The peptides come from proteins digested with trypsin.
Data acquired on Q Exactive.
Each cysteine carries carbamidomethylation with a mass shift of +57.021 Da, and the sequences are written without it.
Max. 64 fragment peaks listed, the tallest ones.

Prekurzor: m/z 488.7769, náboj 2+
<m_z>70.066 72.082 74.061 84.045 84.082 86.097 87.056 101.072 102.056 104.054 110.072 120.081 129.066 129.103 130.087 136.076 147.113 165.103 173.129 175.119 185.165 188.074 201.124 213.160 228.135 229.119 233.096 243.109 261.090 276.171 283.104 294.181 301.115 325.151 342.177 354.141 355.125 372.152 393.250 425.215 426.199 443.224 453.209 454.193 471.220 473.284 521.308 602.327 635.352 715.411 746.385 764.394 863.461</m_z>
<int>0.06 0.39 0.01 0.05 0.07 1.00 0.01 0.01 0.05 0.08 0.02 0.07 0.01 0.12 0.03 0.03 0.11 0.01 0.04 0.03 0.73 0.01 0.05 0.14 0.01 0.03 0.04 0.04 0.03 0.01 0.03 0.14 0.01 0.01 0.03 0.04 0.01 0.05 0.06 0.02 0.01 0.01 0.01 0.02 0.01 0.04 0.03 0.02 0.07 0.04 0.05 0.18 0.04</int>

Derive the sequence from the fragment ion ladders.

The precursor has m/z 488.7769 and charge 2+, which gives a neutral mass of 975.539 Da.

The y ions, taken from the C-terminus, build up from water plus a proton (19.018):
y1 147.113: +128.095 = K
y2 294.181: +147.068 = F
y3 393.250: +99.069 = V
y(n) 521.308: +128.058 = possibly Q, or A + G
y(n) 635.352: +114.044 = N
y(n) 764.394: +129.042 = E
y(n) 863.461: +99.067 = V
From the last y ion to the whole peptide (MH+): 113.09 = L/I

Reading, N- to C-terminus: LVEN{128.058}VFK (unresolved stretches are given as masses). L stands for leucine or isoleucine, which have the same mass.

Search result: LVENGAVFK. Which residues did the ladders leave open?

GA weighs 128.059, for the gap of 128.058.
Its calculated mass is 975.539 Da, and the precursor gives 975.539.

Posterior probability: 99%
Ions assigned: immonium L/I (86.097) | a2 (185.165) | immonium V (72.082) | y7 (764.394) | b2 (213.160) | y2 (294.181) | y1-H2O (129.103) | y1 (147.113) | immonium K-NH3 (84.082) | immonium F (120.081) | y6 (635.352) | y3 (393.250) | y7-H2O (746.385) | internal VE-CO (201.124) | immonium E (102.056) | internal ENGA (372.152) | immonium E-H2O (84.045) | y8 (863.461) | internal NGA (243.109) | internal NGAV (342.177) | y1-NH3 (130.087) | internal VE (229.119) | y5 (521.308) | internal ENG-H2O (283.104) | internal GAV (228.135) | internal ENG (301.115) | internal GA-CO (101.072) | immonium N (87.056) | y2-H2O (276.171) | internal GA (129.066)